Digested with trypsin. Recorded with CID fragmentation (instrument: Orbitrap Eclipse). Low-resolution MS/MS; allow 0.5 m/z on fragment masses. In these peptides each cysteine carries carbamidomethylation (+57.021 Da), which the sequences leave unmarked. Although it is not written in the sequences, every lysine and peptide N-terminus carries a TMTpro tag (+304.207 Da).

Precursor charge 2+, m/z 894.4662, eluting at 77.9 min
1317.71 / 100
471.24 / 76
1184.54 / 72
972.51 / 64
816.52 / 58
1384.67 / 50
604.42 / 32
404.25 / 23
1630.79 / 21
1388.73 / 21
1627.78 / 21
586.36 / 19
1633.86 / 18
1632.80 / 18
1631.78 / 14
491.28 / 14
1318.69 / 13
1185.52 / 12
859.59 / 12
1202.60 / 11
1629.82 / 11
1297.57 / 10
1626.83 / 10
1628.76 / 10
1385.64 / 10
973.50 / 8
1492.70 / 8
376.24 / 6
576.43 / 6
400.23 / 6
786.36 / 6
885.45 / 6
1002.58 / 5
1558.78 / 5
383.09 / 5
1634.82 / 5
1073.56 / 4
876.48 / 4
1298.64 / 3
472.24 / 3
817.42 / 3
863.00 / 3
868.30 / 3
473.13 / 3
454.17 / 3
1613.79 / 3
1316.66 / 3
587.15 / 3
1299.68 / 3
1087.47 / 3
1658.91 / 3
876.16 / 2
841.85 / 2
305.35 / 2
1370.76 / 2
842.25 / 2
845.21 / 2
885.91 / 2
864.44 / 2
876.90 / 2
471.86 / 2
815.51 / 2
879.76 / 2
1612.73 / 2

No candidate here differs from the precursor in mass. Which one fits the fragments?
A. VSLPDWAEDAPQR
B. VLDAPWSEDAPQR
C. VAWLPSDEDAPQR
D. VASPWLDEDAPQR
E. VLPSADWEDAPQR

VSLPDWAEDAPQR, candidate A.

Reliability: 0.99
Ions assigned: a1 (376.24), y3 (400.23), b1 (404.25), y4-NH3 (454.17), y4 (471.24), b2 (491.28), a3 (576.43), y5 or b3-H2O (586.36), b3 (604.42), y7 (786.36), b5 (816.52), b5 isotope (817.42), precursor-H2O++ (885.45), y8 (972.51), y8 isotope (973.50), b6 (1002.58), b7 (1073.56), y9 (1087.47), y10 (1184.54), y10 isotope (1185.52), b8 (1202.60), y11 (1297.57), y11 isotope (1298.64), b9 (1317.71), b9 isotope (1318.69), b10-H2O (1370.76), y12 (1384.67), y12 isotope (1385.64), b10 (1388.73), b12 (1613.79)